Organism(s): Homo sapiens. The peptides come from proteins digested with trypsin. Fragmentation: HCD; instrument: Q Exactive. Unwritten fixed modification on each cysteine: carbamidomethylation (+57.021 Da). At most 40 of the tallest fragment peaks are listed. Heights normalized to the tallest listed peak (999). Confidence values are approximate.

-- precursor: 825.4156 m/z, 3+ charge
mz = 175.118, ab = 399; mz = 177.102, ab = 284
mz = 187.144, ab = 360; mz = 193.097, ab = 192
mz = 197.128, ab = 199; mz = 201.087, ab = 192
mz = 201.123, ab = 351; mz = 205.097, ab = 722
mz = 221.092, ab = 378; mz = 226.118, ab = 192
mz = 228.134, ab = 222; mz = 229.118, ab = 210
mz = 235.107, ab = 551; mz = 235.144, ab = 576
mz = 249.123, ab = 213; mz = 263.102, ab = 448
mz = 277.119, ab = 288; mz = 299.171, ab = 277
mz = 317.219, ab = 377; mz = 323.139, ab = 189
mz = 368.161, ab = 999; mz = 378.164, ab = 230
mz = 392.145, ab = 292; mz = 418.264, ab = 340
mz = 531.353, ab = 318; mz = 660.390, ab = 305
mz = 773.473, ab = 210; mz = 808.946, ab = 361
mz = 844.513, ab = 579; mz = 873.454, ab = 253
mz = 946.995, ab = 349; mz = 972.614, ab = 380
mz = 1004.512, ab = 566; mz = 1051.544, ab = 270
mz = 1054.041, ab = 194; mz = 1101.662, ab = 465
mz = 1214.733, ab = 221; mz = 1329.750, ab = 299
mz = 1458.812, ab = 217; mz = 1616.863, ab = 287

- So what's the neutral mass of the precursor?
  The value is 2473.225 Da, the product of (m/z − 1.00728) and 3.

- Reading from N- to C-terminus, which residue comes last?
  K, lysine.

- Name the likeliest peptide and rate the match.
  1. FGYVDFESAEDLEKALELTGLK	0.99

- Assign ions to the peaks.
  177.102 a2, 193.097 internal GY-CO, 201.087 internal AE, 201.123 y4-NH3 2+, 205.097 b2, 221.092 internal GY, 229.118 internal DL, 235.107 internal DF-CO, 249.123 internal FE-CO, 263.102 internal DF, 277.119 internal FE, 317.219 y3, 368.161 b3, 378.164 internal YVD, 392.145 internal DFE, 418.264 y4, 531.353 y5, 660.390 y6, 773.473 y7, 808.946 y15 2+, 844.513 y8, 873.454 y16 2+, 946.995 y17 2+, 972.614 y9, 1004.512 y18 2+, 1054.041 y19 2+, 1101.662 y10, 1214.733 y11, 1329.750 y12, 1458.812 y13, 1616.863 y15

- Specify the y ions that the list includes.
  y3, y4, y5, y6, y7, y8, y9, y10, y11, y12, y13, y15, y16, y17, y18 and y19.

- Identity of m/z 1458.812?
  mz=1458.812; ion=y13; description=the last 13 residues (EDLEKALELTGLK), charge 1+

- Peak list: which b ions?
  b2 and b3.

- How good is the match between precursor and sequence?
  A theoretical m/z of 825.4161 puts the error at -0.6 ppm.